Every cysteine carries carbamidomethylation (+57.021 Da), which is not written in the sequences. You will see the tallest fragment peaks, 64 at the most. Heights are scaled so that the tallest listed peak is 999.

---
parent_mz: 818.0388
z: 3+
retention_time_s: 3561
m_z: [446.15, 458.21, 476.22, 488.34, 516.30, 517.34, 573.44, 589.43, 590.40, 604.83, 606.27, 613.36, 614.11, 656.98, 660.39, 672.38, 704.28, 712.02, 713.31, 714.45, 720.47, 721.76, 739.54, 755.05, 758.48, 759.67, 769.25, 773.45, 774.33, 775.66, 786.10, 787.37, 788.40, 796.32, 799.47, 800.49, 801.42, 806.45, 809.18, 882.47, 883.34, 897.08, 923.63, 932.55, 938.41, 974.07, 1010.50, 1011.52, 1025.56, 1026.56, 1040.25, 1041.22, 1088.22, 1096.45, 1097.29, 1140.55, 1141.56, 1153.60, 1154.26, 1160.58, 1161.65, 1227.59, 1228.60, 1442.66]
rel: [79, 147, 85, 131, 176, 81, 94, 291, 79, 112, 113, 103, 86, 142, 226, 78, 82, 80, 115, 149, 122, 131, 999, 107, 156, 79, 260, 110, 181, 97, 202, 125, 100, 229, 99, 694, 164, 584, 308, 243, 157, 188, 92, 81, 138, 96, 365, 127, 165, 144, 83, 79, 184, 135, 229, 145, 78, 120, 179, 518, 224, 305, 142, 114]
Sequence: GRGGYDYLQSQSDSDYATNLNK (prob. 99%)
PTMs: none | Elemental formula: C103H154N30O40 | Calculated monoisotopic mass: 2451.0939 Da | Mass error: +0.3 ppm | Matched intensity: 44% | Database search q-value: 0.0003 | Protein: Basic membrane protein A (HNR31_003371, A0A7V9Z9M9) | Location: 72-93 | Taxon: Thermaerobacillus caldiproteolyticus | Stretches of unproven order: G1-D6, S10-Q11, D15-Y16
Peak annotations:
488.34 y4
589.43 y5
660.39 y6
938.41 y8
1025.56 y9
1140.55 y10
1227.59 y11
1442.66 y13
721.76 y13^2+
786.10 y14^2+
606.27 b6
769.25 b7
882.47 b8
1010.50 b9
613.36 b11^2+
656.98 b12^2+
714.45 b13^2+
897.08 b16^2+
932.55 b17^2+
1040.25 b19^2+
1096.45 b20^2+
1153.60 b21^2+
974.07 b18-H2O^2+
806.45 b15-H2O^2+ or y7-NH3
590.40 y5 13C
883.34 b8 13C
1011.52 b9 13C
1141.56 y10 13C
1228.60 y11 13C

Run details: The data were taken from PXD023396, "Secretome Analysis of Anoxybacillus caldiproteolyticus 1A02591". Organism: Thermaerobacillus caldiproteolyticus. Sample conditions: strain: 1A02591; material: culture supernatant (secretome); medium: casein medium (0.3% casein, 0.2% yeast extract, artificial seawater, pH 7.5); time: 12 h growth at 55°C; extract: TCA/acetone precipitated proteins, trypsin digest; genome: JAEILW000000000. The proteins were cleaved with trypsin. MS instrument: LTQ Orbitrap Elite | fragmentation: CID. Fragments were measured at unit resolution, so match them within 0.5 m/z.